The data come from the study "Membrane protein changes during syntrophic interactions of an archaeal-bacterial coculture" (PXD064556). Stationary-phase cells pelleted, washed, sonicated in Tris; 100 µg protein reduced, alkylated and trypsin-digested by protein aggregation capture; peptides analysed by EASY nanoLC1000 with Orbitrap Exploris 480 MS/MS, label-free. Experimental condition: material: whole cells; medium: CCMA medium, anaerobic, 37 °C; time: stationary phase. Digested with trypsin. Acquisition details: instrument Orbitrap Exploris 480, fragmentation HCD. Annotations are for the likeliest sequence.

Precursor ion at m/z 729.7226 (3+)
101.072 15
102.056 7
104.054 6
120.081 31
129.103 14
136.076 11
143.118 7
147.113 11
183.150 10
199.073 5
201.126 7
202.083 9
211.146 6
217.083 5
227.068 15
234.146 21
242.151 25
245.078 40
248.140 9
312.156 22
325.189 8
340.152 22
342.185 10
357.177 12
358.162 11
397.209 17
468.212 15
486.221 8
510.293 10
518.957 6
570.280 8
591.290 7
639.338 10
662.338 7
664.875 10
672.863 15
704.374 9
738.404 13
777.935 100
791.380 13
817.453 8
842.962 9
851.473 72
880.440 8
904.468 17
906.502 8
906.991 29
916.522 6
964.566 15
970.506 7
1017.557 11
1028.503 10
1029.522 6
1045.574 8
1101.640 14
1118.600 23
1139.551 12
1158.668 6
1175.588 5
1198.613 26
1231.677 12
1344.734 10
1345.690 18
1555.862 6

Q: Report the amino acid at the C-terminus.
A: Lysine, written K.

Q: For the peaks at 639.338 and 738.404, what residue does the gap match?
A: Spacing 99.066 -> valine (V), residue mass 99.068.

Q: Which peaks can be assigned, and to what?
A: 777.94: y13++; 245.08: b2; 120.08: immonium F; 906.99: y15-NH3++; 242.15: IQ internal; 340.15: b3-H2O; 234.15: y2; 397.21: y3; 468.21: b4-H2O; 227.07: b2-H2O; 672.86: y11++; 964.57: y8; 101.07: immonium Q; 1101.64: y9; 129.10: y1-H2O; 738.40: y6; 357.18: DIQ internal; 136.08: immonium Y; 147.11: y1; 358.16: b3; 510.29: y4; 1344.73: y11; 183.15: PI-CO internal; 639.34: y5; 704.37: PINEHL internal; 842.96: y14-NH3++; 486.22: b4; 906.50: y15-H2O++; 325.19: PIN internal; 102.06: a1; 591.29: PINEH internal; 211.15: PI internal; 217.08: a2

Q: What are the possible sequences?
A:
- EDIQFPINEHLIVELYSK - 99%

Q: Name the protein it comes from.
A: Small ribosomal subunit protein uS4 (rpsD, Q72CF5, Nitratidesulfovibrio vulgaris), residues 191 to 208.

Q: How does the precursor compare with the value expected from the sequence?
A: The theoretical value, m/z 729.7159, yields a relative error of +9.2 ppm.